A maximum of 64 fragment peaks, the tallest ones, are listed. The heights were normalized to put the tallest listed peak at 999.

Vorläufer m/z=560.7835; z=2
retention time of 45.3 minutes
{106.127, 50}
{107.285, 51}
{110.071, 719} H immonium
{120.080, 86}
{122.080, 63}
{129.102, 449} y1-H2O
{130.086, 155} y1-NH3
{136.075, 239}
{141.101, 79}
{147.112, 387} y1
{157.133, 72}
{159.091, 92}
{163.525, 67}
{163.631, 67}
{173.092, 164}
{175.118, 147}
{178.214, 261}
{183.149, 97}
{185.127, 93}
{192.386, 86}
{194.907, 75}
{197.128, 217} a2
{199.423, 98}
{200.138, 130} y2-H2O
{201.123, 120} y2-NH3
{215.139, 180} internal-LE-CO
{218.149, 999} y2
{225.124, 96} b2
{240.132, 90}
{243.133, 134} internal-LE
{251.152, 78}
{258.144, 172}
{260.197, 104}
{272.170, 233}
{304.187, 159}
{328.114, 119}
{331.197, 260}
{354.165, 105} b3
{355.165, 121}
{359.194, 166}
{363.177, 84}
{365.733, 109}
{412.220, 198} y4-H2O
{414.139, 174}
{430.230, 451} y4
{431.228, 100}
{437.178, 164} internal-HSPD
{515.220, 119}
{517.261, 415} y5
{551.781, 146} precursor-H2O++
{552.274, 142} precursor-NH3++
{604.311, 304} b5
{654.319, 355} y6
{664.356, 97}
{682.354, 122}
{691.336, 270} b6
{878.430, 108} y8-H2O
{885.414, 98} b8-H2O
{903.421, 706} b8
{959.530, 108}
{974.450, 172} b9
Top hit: (pyro)-QLEIHSPDAK (prob. 0.99)
Formula: C49H77N13O17
Theoretical neutral mass: 1119.5560 Da
Explained intensity: 63%
Cleavages seen: 7 of 9
Stretches of unproven order: Q1-L2, P7-D8

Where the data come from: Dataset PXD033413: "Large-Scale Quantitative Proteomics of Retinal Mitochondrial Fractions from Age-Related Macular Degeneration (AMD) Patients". The sample derives from Homo sapiens. Experimental condition: material: retinal pigment epithelium, organelle-enriched fraction; clinical group: early AMD (Minnesota Grading System stage 2). The proteins were cleaved with trypsin. Spectra were acquired on Orbitrap Fusion Lumos.